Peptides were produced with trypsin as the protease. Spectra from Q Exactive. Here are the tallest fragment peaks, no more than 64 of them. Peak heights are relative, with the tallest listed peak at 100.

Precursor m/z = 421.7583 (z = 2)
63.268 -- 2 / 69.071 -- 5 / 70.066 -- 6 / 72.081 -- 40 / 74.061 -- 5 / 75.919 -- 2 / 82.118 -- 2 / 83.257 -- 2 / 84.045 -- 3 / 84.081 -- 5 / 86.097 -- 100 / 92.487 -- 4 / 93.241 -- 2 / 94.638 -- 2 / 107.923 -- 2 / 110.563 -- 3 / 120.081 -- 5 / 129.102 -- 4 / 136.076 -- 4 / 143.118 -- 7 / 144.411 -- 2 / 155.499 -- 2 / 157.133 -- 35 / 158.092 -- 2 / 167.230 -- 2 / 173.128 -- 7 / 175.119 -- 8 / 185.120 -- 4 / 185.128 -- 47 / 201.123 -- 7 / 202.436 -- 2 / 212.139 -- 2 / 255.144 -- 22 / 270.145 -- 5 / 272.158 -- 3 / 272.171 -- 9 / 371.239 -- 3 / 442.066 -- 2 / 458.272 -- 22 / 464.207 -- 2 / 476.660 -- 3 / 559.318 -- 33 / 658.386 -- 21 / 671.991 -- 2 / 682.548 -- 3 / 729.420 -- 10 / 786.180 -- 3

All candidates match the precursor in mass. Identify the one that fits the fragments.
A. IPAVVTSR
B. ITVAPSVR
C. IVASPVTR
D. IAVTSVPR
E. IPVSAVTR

Answer: D
The number of matched b and y ions is 2 for A, 3 for B, 3 for C, 8 for D and 2 for E.

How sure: near certain
Peak labels:
70.07: imm. P
72.08: imm. V
74.06: imm. T
86.10: imm. L/I
157.13: a2
158.09: y1-NH3
173.13: int VT-CO
175.12: y1
185.13: b2
201.12: int VT
255.14: y2-NH3
272.16: int AVT
272.17: y2
371.24: y3
458.27: y4
559.32: y5
658.39: y6
729.42: y7